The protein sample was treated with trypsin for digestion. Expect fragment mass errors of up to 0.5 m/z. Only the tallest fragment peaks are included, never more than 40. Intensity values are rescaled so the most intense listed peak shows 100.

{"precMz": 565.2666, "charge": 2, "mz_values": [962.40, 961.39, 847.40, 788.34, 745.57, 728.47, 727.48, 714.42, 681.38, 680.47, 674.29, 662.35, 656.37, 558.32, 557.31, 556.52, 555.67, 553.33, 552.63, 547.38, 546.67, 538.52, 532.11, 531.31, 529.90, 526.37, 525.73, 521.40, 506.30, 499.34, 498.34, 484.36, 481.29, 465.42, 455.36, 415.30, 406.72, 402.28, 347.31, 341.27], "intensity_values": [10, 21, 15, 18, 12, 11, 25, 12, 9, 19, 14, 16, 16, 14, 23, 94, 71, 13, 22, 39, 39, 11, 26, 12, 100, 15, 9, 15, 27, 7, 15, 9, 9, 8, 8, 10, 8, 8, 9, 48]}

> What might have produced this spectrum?
APNGQWEAEK
Probability: 0.99
Other contenders: none

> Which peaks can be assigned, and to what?
y3: 347.31
y8++: 481.29
y9++: 529.90
p-H2O++: 556.52
y5: 662.35
y7: 847.40
y8: 961.39
y8 13C: 962.40

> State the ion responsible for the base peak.
Assignment for m/z 529.90: y9++, i.e. the last 9 residues (PNGQWEAEK), charge 2+.

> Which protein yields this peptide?
Methanethiol oxidase (CGI_10018510, K1QI40), residues 278 to 287; it is shared, with other genes numbering 8.

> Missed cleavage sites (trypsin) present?
No site was missed.